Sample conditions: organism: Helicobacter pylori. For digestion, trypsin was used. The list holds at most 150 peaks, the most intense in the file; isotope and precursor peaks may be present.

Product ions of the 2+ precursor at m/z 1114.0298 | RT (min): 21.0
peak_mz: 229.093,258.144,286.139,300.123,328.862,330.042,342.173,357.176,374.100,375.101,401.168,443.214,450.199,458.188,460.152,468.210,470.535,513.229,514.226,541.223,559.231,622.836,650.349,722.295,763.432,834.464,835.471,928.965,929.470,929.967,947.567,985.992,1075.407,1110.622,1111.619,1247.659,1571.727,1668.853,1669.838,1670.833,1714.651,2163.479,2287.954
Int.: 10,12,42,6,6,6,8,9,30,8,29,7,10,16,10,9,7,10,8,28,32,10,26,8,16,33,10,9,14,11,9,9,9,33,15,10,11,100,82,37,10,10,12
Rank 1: [Carbamidomethyl]-IDDGTPSDC[Carbamidomethyl]VYLAINELFK
Confidence: 70%
Not ruled out: something unlisted (30%)
Observed mass: 2226.045 Da
Annotated peaks: 650.349 (y5); 763.432 (y6); 834.464 (y7); 947.567 (y8); 1110.622 (y9); 1668.853 (y14); 286.139 (b2); 401.168 (b3); 458.188 (b4); 559.231 (b5); 541.223 (b5-H2O); 258.144 (a2); 357.176 (int INE); 460.152 (int PSDC[Carbamidomethyl]); 835.471 (y7+i); 1111.619 (y9+i)